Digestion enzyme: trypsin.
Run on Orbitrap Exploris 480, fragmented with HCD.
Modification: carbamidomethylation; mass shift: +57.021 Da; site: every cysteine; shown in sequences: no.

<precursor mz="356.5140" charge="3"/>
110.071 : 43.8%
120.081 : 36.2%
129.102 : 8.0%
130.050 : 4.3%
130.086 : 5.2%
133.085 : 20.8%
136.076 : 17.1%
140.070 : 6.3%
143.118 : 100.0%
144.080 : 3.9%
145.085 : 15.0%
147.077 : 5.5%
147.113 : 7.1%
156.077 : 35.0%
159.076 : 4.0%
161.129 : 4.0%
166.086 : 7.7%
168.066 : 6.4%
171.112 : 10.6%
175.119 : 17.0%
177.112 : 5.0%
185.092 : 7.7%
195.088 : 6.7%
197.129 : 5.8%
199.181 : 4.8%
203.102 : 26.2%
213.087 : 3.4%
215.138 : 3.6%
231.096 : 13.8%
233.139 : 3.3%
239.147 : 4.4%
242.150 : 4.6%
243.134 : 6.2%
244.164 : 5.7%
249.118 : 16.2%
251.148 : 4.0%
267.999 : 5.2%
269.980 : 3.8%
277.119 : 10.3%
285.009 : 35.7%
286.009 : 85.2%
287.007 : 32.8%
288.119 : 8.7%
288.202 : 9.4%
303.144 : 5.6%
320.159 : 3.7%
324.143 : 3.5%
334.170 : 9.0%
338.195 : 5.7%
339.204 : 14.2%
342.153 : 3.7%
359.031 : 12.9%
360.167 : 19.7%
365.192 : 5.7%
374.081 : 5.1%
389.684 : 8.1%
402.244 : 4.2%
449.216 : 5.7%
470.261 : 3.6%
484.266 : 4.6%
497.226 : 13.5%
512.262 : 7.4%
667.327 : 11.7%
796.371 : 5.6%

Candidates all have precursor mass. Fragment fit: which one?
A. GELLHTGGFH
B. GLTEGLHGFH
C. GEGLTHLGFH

Answer: B (GLTEGLHGFH). Ion matches (b and y): 3 for A, 10 for B and 3 for C.

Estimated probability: 0.99
Matched peaks: 110.07 imm(H), 120.08 imm(F), 143.12 a2, 156.08 y1, 171.11 b2, 244.16 a3, 249.12 y4²⁺, 288.12 internal TEG, 303.14 y2, 334.17 y6²⁺, 342.15 y3-H2O, 360.17 y3, 365.19 internal GLHG, 389.68 y7-H2O²⁺, 449.22 y8²⁺, 497.23 y4, 667.33 y6, 796.37 y7